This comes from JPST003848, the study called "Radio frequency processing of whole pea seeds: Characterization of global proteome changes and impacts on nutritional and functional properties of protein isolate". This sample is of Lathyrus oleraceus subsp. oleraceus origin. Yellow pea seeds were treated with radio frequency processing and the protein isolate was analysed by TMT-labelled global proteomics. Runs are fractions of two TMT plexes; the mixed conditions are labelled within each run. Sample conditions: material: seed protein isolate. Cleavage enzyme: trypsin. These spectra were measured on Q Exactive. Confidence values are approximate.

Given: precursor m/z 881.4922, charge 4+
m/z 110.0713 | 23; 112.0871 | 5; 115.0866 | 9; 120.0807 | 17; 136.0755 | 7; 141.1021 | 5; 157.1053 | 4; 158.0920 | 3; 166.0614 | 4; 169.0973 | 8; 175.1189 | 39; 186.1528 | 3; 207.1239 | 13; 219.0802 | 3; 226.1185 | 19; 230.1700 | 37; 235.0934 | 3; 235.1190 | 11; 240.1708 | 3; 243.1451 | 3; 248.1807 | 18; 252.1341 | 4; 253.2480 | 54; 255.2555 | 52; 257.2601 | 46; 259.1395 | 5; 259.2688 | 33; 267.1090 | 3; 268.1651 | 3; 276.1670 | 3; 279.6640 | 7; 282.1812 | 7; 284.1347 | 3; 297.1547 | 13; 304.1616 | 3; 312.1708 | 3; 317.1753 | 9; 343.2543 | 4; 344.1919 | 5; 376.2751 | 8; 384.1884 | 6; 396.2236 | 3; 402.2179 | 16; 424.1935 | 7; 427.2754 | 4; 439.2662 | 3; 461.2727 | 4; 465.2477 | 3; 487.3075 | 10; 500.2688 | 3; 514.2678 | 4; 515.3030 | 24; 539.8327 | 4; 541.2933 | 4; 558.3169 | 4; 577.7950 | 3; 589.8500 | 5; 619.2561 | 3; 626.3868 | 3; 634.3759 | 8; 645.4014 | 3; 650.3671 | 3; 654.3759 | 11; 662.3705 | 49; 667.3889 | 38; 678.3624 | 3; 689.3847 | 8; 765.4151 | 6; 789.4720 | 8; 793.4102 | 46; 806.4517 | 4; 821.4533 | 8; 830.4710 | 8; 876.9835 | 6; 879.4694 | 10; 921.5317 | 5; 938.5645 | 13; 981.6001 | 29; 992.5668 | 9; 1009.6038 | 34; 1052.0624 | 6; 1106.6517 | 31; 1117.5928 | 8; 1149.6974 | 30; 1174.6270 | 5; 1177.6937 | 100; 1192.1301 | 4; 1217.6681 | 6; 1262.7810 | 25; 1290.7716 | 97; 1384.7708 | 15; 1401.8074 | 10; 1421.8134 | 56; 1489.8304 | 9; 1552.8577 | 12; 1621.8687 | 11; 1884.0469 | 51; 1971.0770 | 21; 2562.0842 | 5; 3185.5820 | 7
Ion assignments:
* 110.07 = imm H
* 112.09 = imm R-NH3
* 141.10 = AP-CO internal
* 158.09 = y1-NH3
* 169.10 = AP internal
* 175.12 = y1
* 219.08 = MS internal
* 226.12 = PQ internal
* 230.17 = cleaved tag
* 267.11 = HE internal
* 268.17 = PLG internal
* 279.66 = b3^2+
* 282.18 = PAL internal
* 297.15 = PQA internal
* 304.16 = y2
* 384.19 = SPQA internal
* 396.22 = PQAV internal
* 402.22 = b2
* 424.19 = y3-NH3
* 461.27 = b7-NH3^2+
* 541.29 = b3-NH3
* 558.32 = b3
* 650.37 = y5-NH3
* 654.38 = b4-NH3
* 667.39 = y5
* 821.45 = y15-NH3^2+
* 876.98 = precursor-H2O^4+
* 879.47 = y7
* 921.53 = b7-NH3
* 938.56 = b7
* 981.60 = a8
* 992.57 = b8-NH3
* 1009.60 = b8
* 1106.65 = b9
* 1149.70 = a10
* 1177.69 = b10
* 1262.78 = a11
* 1290.77 = b11
* 1384.77 = y12-NH3
* 1401.81 = y12
* 1421.81 = b12
* 1552.86 = b13
* 1621.87 = b14-H2O
* 1884.05 = y17
* 1971.08 = y18
Rank 1: (+229.16)-GDRLPLGAPALMMSPQAVSPGLVRPDLLHER, firm, 99%
Mods: a TMT 6/10/11-plex tag on the N-terminus
Calculated mass: 3521.9166 Da
Bonds covered: 15 of 30
Protein: Oil body-associated protein 2A (KIW84_015179, A0A9D5BQ22)
Residues: 162-192
Taxon: Pisum sativum
Precursor neutral mass: 3521.940 Da